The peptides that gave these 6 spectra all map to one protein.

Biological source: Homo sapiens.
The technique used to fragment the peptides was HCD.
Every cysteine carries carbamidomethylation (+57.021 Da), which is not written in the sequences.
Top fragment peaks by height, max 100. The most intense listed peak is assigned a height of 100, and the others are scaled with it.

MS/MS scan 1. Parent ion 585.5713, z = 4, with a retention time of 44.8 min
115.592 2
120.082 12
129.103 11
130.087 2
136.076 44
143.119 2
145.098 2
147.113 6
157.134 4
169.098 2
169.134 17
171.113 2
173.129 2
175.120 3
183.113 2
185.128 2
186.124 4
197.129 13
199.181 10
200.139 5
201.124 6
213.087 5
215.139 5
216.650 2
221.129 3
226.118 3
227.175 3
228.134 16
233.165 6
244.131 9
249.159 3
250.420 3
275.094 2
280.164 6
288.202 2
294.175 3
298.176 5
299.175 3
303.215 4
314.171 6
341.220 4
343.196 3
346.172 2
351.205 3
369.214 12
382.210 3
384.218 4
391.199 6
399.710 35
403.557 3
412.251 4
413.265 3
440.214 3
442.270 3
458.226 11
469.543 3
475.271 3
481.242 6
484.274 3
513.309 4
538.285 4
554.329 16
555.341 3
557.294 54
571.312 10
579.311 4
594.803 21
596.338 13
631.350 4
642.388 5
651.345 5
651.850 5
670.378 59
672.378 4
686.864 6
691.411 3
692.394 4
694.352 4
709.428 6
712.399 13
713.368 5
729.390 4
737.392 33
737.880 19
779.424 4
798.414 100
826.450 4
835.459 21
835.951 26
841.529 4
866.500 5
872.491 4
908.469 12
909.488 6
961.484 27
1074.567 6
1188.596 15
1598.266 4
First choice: DKVDVIPVTAINLYPDGPEKR, probability 99%
Ion assignments:
mz,ion
136.076,Imm-Y
157.134,int. AI-CO
169.134,int. PV-CO
173.129,int. VT-CO
175.120,y1
183.113,int. VT-H2O
185.128,int. AI
197.129,int. PV
200.139,int. IN-CO
201.124,int. VT
213.087,int. PD
226.118,b2-H2O
228.134,int. IN
244.131,b2
280.164,int. PVT-H2O
298.176,int. PVT
303.215,y2
314.171,int. VDV
341.220,int. INL
343.196,b3
369.214,int. PVTA
384.218,b7^2+
391.199,y7-NH3^2+
399.710,y7^2+
440.214,b4-H2O
442.270,int. KVDV
458.226,b4
475.271,b9-H2O^2+
481.242,y8^2+
484.274,b9^2+
557.294,b5
594.803,y10^2+
596.338,int. PVTAIN
642.388,a6
651.345,y11^2+
651.850,y11^2+ 13C
670.378,b6
686.864,y12^2+
737.392,y13^2+
798.414,y7
826.450,y15-H2O^2+
835.459,y15^2+
866.500,b8
961.484,y8
1074.567,y9
1188.596,y10

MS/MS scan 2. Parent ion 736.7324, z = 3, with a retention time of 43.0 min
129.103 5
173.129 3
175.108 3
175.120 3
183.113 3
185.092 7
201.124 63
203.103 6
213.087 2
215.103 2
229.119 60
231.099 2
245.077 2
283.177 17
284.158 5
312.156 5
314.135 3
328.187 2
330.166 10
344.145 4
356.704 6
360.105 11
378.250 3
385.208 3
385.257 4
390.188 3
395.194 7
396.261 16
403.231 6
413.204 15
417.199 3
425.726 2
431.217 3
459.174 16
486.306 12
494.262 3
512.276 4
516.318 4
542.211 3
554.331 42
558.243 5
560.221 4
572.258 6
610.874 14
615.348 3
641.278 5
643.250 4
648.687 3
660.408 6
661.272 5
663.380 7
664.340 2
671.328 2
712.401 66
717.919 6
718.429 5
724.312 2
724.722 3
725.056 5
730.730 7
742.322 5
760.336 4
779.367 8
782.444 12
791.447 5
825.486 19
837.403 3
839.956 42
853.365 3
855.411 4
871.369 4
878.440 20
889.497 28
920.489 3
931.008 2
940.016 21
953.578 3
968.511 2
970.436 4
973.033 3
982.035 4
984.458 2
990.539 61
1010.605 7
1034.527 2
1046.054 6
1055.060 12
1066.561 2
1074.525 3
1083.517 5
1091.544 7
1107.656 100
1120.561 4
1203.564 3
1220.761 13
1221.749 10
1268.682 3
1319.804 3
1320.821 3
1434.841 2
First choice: VETTVDEDVLPGKLPETPLR, probability 99%
Ion assignments:
mz,ion
175.108,int. TT-CO
175.120,y1
185.092,int. TT-H2O
201.124,a2
203.103,int. TT
213.087,int. ET-H2O
215.103,int. VD
229.119,b2
231.099,int. ET
245.077,int. DE
283.177,int. PGK
312.156,b3-H2O
328.187,int. DVL
330.166,b3
344.145,int. VDE
356.704,y6^2+
360.105,int. DED
385.257,y3
396.261,int. LPGK
413.204,b4-H2O
417.199,int. TTVD
431.217,b4
459.174,int. VDED
486.306,y4
512.276,b5-H2O
554.331,y10^2+
610.874,y11^2+
615.348,y5
660.408,y12^2+
712.401,y6
717.919,y13^2+
730.730,prec-H2O^3+
782.444,y14^2+
825.486,y7
839.956,y15^2+
871.369,b8-H2O
889.497,y16^2+
931.008,y17-H2O^2+
940.016,y17^2+
953.578,y8
970.436,b9-H2O
982.035,y18-NH3^2+
990.539,y18^2+
1010.605,y9
1046.054,y19-H2O^2+
1055.060,y19^2+
1083.517,b10-H2O
1107.656,y10
1319.804,y12
1434.841,y13

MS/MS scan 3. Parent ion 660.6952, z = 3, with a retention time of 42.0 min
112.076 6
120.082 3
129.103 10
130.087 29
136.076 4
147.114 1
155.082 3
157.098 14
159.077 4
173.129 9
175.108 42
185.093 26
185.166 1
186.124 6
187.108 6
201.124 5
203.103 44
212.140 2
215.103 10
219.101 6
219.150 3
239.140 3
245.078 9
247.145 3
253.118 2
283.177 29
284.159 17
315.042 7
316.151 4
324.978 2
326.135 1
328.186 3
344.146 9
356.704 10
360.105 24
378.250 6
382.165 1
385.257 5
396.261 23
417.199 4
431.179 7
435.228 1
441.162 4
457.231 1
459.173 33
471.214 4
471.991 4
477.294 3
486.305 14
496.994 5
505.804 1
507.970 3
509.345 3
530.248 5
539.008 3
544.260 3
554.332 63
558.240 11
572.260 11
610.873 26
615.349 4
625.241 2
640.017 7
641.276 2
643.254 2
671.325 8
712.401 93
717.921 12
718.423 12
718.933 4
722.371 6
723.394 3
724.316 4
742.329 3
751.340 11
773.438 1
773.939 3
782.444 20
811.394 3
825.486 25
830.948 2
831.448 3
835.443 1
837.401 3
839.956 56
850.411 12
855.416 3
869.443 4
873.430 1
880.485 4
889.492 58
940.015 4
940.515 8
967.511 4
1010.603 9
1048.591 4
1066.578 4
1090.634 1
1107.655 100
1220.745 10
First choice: TTVDEDVLPGKLPETPLR, probability 99%
Ion assignments:
mz,ion
155.082,int. PG
173.129,int. TV-CO
175.108,a2
185.093,b2-H2O
186.124,int. GK
187.108,int. VD-CO
201.124,int. TV
203.103,b2
215.103,int. VD
245.078,int. DE
283.177,int. PGK
284.159,b3-H2O
316.151,int. TVD
326.135,int. VDE-H2O
328.186,int. DVL
344.146,int. VDE
356.704,y6^2+
360.105,int. DED
385.257,y3
396.261,int. LPGK
417.199,b4
457.231,int. EDVL
459.173,int. VDED
477.294,y8^2+
486.305,y4
505.804,y9^2+
554.332,y10^2+
610.873,y11^2+
615.349,y5
643.254,b6-H2O
712.401,y6
717.921,y13^2+
718.423,y13^2+ 13C
742.329,b7-H2O
773.438,y14-H2O^2+
782.444,y14^2+
825.486,y7
830.948,y15-H2O^2+
831.448,y15-NH3^2+
839.956,y15^2+
855.416,b8-H2O
873.430,b8
880.485,y16-H2O^2+
889.492,y16^2+
940.015,y17^2+
940.515,y17^2+ 13C
1010.603,y9
1090.634,y10-NH3
1107.655,y10
1220.745,y11

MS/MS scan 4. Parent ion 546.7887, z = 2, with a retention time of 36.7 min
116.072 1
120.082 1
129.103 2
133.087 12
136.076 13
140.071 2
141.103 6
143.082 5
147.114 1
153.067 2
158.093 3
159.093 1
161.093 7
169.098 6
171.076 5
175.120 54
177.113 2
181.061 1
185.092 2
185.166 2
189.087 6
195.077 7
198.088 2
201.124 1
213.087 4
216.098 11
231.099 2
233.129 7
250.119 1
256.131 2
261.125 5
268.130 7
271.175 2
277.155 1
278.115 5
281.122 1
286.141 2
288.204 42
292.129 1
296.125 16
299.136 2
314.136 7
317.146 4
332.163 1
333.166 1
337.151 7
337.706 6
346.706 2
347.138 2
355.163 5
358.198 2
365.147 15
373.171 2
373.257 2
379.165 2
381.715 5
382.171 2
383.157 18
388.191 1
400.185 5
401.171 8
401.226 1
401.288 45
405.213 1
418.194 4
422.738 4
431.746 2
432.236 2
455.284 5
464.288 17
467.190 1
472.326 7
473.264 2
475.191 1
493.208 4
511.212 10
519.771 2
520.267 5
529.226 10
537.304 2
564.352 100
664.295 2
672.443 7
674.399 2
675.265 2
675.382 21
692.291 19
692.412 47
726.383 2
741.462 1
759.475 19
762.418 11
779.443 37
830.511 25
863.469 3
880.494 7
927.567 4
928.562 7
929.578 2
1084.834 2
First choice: (-17.03)-QTTSQYLIR, probability 99%
Ion assignments:
mz,ion
136.076,Imm-Y
158.093,y1-NH3
161.093,int. TS-CO
171.076,int. TS-H2O
175.120,y1
185.092,a2
189.087,int. TS
195.077,b2-H2O
198.088,int. SQ-H2O
213.087,b2
216.098,int. SQ
271.175,y2-NH3
277.155,int. YL
286.141,a3
288.204,y2
292.129,int. QY
296.125,b3-H2O
299.136,int. TSQ-H2O
314.136,b3
317.146,int. TSQ
346.706,y5^2+
373.171,a4
379.165,int. SQY
381.715,y6-NH3^2+
383.157,b4-H2O
401.171,b4
401.288,y3
405.213,int. QYL
418.194,int. TTSQ
431.746,y7-H2O^2+
432.236,y7-NH3^2+
511.212,b5-H2O
529.226,b5
564.352,y4
664.295,a6
675.265,b6-NH3
675.382,y5-NH3
692.291,b6
692.412,y5
762.418,y6-NH3
779.443,y6
863.469,y7-NH3
880.494,y7

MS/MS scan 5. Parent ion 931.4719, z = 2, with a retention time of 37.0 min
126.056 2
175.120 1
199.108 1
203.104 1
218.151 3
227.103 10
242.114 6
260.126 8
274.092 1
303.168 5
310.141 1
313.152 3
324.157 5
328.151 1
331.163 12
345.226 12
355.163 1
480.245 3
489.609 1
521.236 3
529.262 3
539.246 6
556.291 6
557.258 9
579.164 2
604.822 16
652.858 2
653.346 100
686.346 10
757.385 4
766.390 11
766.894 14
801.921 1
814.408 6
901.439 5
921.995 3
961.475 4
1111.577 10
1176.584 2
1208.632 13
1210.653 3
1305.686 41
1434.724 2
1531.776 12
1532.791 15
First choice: TTGAPEPPPLSGAPQ(+0.98)DGIR, probability 99%
Ion assignments:
mz,ion
175.120,y1
199.108,int. PE-CO
203.104,b2
227.103,int. PE
242.114,b3-H2O
260.126,b3
303.168,a4
313.152,b4-H2O
324.157,int. PEP
331.163,b4
345.226,y3
355.163,int. GAPE
529.262,a6
539.246,b6-H2O
556.291,y11^2+
557.258,b6
604.822,y12^2+
653.346,y13^2+
686.346,y6
757.385,y7
766.390,y15^2+
766.894,y15^2+ 13C
801.921,y16^2+
814.408,y8
901.439,y9
1111.577,y11
1176.584,b13
1208.632,y12
1305.686,y13
1434.724,y14
1531.776,y15
1532.791,y15 13C

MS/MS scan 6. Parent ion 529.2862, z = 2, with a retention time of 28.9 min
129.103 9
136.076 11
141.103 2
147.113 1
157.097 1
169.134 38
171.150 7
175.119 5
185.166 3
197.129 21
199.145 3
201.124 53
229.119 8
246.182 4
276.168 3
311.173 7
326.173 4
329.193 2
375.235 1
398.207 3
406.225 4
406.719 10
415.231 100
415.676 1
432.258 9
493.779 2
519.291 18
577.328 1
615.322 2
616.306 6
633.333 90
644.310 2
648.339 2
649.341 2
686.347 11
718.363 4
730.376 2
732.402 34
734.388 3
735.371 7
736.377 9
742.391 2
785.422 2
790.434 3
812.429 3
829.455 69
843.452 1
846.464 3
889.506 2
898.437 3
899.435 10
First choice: DLPVNSGVTR, probability 99%
Ion assignments:
mz,ion
129.103,int. GV-CO
157.097,int. GV
169.134,int. PV-CO
175.119,y1
197.129,int. PV
201.124,a2
229.119,b2
276.168,y2
311.173,int. PVN
326.173,b3
375.235,y3
398.207,int. PVNS
406.225,y8-H2O^2+
406.719,y8-NH3^2+
415.231,y8^2+
432.258,y4
519.291,y5
615.322,y6-H2O
616.306,y6-NH3
633.333,y6
732.402,y7
812.429,y8-NH3
829.455,y8

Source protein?
Glycoprotein integral membrane protein 1 (GINM1, Q9NU53).

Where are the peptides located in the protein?
TTGAPEPPPLSGAPQDGIR (26-44), DLPVNSGVTR (76-85), QTTSQYLIR (202-210), VETTVDEDVLPGKLPETPLR (212-231), TTVDEDVLPGKLPETPLR (214-231), DKVDVIPVTAINLYPDGPEKR (300-320).

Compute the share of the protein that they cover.
That is 79 of 330 residues, so 24%.